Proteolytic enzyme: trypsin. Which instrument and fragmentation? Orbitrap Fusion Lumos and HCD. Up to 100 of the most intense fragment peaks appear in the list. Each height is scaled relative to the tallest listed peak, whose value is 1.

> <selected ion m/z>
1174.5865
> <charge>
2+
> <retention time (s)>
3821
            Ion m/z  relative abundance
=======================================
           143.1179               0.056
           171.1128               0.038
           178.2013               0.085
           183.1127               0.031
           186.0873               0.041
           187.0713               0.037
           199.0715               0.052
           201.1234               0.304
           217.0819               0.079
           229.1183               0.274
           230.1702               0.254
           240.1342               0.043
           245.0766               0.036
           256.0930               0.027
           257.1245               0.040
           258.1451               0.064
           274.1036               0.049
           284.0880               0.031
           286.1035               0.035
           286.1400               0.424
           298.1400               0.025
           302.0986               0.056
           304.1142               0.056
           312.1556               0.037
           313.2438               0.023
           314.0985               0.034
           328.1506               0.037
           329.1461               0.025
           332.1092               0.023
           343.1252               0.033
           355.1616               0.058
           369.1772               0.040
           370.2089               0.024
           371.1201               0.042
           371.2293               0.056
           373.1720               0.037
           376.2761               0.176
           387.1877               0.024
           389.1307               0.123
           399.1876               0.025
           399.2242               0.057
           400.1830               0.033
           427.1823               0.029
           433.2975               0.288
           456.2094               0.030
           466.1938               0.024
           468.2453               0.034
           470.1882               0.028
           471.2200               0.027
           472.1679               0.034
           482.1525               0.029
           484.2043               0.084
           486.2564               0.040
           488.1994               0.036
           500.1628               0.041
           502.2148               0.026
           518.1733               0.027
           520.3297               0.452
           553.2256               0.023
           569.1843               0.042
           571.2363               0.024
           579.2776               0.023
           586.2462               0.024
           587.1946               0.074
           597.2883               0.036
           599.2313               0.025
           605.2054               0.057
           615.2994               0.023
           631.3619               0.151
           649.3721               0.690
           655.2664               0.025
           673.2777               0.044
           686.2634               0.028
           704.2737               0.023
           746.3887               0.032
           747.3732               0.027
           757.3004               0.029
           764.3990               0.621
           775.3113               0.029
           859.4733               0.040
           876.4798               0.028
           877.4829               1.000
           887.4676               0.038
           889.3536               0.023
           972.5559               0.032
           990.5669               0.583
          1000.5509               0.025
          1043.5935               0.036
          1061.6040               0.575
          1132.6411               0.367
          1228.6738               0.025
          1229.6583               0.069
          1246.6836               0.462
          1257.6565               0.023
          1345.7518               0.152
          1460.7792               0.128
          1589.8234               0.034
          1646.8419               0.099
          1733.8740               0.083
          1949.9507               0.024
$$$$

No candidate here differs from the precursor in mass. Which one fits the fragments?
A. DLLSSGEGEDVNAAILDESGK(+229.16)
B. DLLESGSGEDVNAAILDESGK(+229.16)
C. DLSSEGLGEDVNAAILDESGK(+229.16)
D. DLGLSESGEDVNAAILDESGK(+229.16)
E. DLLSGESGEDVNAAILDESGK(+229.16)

The answer is D. Matching b and y ions: 15 for A, 17 for B, 15 for C, 21 for D and 18 for E.

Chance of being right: 99%
Fragment annotation: 143.1179: internal LG-CO, 171.1128: internal LG, 186.0873: internal NA, 187.0713: internal GE, 199.0715: internal SE-H2O, 201.1234: a(2), 217.0819: internal SE, 229.1183: b(2), 230.1702: cleaved tag, 245.0766: internal ED, 256.0930: internal ESG-H2O, 257.1245: internal NAA, 258.1451: a(3), 274.1036: internal ESG, 284.0880: internal GED-H2O, 286.1035: internal SES-H2O, 286.1400: b(3), 302.0986: internal GED, 304.1142: internal SES, 314.0985: internal DES-H2O, 329.1461: internal DVN, 332.1092: internal DES, 370.2089: internal NAAI, 371.2293: a(4), 376.2761: y(1), 387.1877: internal GLSE, 389.1307: internal SGED, 399.2242: b(4), 400.1830: internal DVNA, 433.2975: y(2), 468.2453: b(5)-H2O, 486.2564: b(5), 520.3297: y(3), 597.2883: b(6)-H2O, 615.2994: b(6), 631.3619: y(4)-H2O, 649.3721: y(4), 746.3887: y(5)-H2O, 747.3732: y(5)-NH3, 764.3990: y(5), 859.4733: y(6)-H2O, 877.4829: y(6), 972.5559: y(7)-H2O, 990.5669: y(7), 1043.5935: y(8)-H2O, 1061.6040: y(8), 1132.6411: y(9), 1228.6738: y(10)-H2O, 1229.6583: y(10)-NH3, 1246.6836: y(10), 1345.7518: y(11), 1460.7792: y(12), 1589.8234: y(13), 1646.8419: y(14), 1733.8740: y(15), 1949.9507: y(17)